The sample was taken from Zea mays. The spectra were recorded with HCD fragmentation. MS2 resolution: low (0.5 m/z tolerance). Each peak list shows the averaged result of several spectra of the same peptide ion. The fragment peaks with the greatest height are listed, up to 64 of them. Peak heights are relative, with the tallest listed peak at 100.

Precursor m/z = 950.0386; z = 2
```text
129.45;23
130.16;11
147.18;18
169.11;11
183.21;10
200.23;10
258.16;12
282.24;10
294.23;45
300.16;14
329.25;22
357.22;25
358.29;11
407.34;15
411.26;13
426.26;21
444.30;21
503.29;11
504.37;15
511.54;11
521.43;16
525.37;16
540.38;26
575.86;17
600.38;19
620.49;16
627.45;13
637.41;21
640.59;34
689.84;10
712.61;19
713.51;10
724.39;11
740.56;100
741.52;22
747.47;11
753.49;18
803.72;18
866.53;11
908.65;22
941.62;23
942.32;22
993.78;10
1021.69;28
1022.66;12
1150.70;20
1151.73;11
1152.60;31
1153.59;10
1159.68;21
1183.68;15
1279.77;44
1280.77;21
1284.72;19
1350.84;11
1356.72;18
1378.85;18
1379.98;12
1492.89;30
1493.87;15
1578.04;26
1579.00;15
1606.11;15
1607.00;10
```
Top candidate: RVGVNTIPAIEEVNIFK [0.99]
Elemental formula: C86H143N23O25; Calculated mass: 1898.0625 Da; Order not shown by the fragments: R1-T6, P8-A9
Explained peaks: y1-NH3 at 130.16, y1 at 147.18, y2 at 294.23, y3 at 407.34, y4-H2O at 503.29, y4-NH3 at 504.37, b10^2 at 511.54, y4 at 521.43, b11^2 at 575.86, y5 at 620.49, b6 at 627.45, b12^2 at 640.59, a7 at 712.61, b7 at 740.56, b7 iso1 at 741.52, b15^2 at 803.72, b9 at 908.65, b10 at 1021.69, b10 iso1 at 1022.66, b11 at 1150.70, b11 iso1 at 1151.73, y10 at 1159.68, b12 at 1279.77, b12 iso1 at 1280.77, a13 at 1350.84, b13 at 1378.85, b13 iso1 at 1379.98, b14 at 1492.89, b14 iso1 at 1493.87, b15 at 1606.11, b15 iso1 at 1607.00